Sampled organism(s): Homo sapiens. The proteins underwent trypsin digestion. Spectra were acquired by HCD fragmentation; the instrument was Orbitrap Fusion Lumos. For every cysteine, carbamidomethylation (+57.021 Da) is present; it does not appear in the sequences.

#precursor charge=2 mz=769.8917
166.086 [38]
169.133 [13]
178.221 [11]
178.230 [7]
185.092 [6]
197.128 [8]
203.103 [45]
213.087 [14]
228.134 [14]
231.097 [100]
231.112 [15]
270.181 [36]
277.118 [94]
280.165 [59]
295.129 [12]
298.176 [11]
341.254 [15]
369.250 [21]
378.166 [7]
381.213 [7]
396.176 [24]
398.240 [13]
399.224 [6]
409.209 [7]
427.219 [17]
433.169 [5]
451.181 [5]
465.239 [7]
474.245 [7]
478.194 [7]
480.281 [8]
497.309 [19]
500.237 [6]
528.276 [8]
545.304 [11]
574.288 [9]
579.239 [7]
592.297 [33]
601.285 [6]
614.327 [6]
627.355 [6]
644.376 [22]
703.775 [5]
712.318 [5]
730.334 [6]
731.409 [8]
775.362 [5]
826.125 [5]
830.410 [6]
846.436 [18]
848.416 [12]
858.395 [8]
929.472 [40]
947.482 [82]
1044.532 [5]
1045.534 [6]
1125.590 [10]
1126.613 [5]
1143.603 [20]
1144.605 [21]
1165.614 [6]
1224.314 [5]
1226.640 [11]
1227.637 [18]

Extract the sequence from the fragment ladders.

Neutral precursor mass: 1537.769 Da, from m/z 769.8917 at charge 2+.

From a start of water plus a proton (19.018), the y ions read from the C-terminal end:
y1 166.086: +147.068 = F
y2 295.129: +129.043 = E
y3 396.176: +101.047 = T
y5 592.297: +196.121 = a mass that would fit P + V
Subtracting the last y ion from MH+: 946.48 = a gap, not read here

The b ions, taken from the N-terminus, build up from a proton (1.007):
b ion 270.181: +269.174 = a mass that would fit L/I + R
b ion 369.250: +99.069 = V
b ion 497.309: +128.059 = Q
b ion 644.376: +147.067 = F
b ion 731.409: +87.033 = S
b ion 846.436: +115.027 = D
b ion 947.482: +101.046 = T
b ion 1044.532: +97.050 = P
b ion 1143.603: +99.071 = V
Last b -> MH+ - H2O (whole peptide): 377.16 = a gap, not read here

Reading, N- to C-terminus: [269.174]VQFSDTPVTEF (unresolved stretches are given as masses).

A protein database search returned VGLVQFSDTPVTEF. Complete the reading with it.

The gap of 269.174 is VGL, calculated 269.174.
Calculated mass 1537.766 Da; observed 1537.769 Da.

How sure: 99%
Ions assigned: 166.086 -> y1 | 295.129 -> y2 | 396.176 -> y3 | 592.297 -> y5 | 270.181 -> b3 | 369.250 -> b4 | 497.309 -> b5 | 644.376 -> b6 | 731.409 -> b7 | 846.436 -> b8 | 947.482 -> b9 | 1044.532 -> b10 | 1143.603 -> b11 | 277.118 -> y2-18 | 378.166 -> y3-18 | 574.288 -> y5-18 | 480.281 -> b5-17 | 627.355 -> b6-17 | 929.472 -> b9-18 | 1125.590 -> b11-18 | 1226.640 -> b12-18 | 341.254 -> a4 | 169.133 -> int(PV-28) | 197.128 -> int(PV) | 203.103 -> int(TE-28) | 213.087 -> int(TE-18) | 228.134 -> int(VQ) | 231.097 -> int(TE) | 280.165 -> int(TPV-18) | 298.176 -> int(TPV) | 398.240 -> int(GLVQ) | 399.224 -> int(TPVT) | 427.219 -> int(PVTE) | 451.181 -> int(FSDT) | 478.194 -> int(QFSD) | 1045.534 -> b10 isotope | 1144.605 -> b11 isotope